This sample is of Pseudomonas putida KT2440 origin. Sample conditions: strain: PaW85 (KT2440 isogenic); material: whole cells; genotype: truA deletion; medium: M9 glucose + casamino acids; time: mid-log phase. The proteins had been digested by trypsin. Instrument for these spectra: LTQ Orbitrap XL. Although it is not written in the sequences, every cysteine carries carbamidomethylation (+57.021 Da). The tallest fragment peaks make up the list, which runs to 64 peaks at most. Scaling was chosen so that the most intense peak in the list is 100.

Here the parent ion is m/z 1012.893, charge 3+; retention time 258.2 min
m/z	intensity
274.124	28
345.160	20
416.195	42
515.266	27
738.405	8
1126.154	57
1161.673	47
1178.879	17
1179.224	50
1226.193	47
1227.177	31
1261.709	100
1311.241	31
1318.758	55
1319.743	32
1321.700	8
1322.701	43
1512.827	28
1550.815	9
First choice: AAMAAVAEAGSGVVLLLGHPLDGDVLLAHIR [probable, 90%]
Modified residues: none | Molecular formula: C135H226N38O39S | Backbone bonds with an ion: 9 of 30 | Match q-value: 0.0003 | Precursor neutral mass: 3035.657 Da
Peak annotations:
274.124	28	b3
345.160	20	b4
416.195	42	b5
515.266	27	b6
738.405	8	?
1126.154	57	y22(2+)
1161.673	47	y23(2+)
1178.879	17	?
1179.224	50	?
1226.193	47	y24(2+)
1227.177	31	?
1261.709	100	y25(2+)
1311.241	31	y26(2+)
1318.758	55	y12
1319.743	32	?
1321.700	8	?
1322.701	43	?
1512.827	28	y14
1550.815	9	?